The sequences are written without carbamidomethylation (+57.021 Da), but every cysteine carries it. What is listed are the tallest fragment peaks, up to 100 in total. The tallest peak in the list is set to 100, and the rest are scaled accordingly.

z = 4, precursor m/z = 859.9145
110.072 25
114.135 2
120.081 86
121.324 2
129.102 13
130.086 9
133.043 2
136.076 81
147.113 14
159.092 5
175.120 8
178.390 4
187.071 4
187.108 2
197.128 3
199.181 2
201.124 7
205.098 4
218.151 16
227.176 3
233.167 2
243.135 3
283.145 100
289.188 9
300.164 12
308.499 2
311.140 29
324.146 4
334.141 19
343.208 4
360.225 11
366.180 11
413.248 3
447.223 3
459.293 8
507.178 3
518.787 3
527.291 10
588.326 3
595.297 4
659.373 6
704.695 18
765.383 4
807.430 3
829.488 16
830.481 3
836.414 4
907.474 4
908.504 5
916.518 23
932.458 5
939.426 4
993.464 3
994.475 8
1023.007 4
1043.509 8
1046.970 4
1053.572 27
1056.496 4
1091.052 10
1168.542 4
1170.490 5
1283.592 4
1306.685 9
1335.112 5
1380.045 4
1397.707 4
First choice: FYFGELLEEEHGCTVDICALHSGLAEVAAAK
Probability: 0.90
Other contenders: nothing close
Monoisotopic mass: 3435.6115 Da
Precursor mass error: +5.0 ppm
Intensity explained: 73%
Cleavages seen: 10 of 30
Precursor neutral mass: 3435.629 Da
Order not fixed by the main ion series: F1-Y2, F3-L20, G23-L24, A25-E26
Matched peaks: 110.072 -> H immonium, 120.081 -> F immonium, 129.102 -> y1-H2O, 130.086 -> y1-NH3, 133.043 -> C(cam) immonium, 136.076 -> Y immonium, 147.113 -> y1, 187.071 -> internal GE, 199.181 -> internal LL-CO, 201.124 -> y2-NH3, 205.098 -> internal FG, 218.151 -> y2, 227.176 -> internal LL, 243.135 -> internal EL, 283.145 -> a2, 289.188 -> y3, 311.140 -> b2, 334.141 -> internal FGE, 360.225 -> y4, 447.223 -> internal FGEL, 459.293 -> y5, 527.291 -> y11++, 659.373 -> y7, 829.488 -> y9, 916.518 -> y10, 1053.572 -> y11

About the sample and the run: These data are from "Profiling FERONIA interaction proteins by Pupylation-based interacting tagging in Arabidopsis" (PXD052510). Sample: Arabidopsis thaliana. Sample details: strain: Col-0; extract: anti-FLAG immunoprecipitation of pupylated proteins. Digested with trypsin. Tandem mass spectra were obtained on Orbitrap Fusion Lumos by means of HCD fragmentation.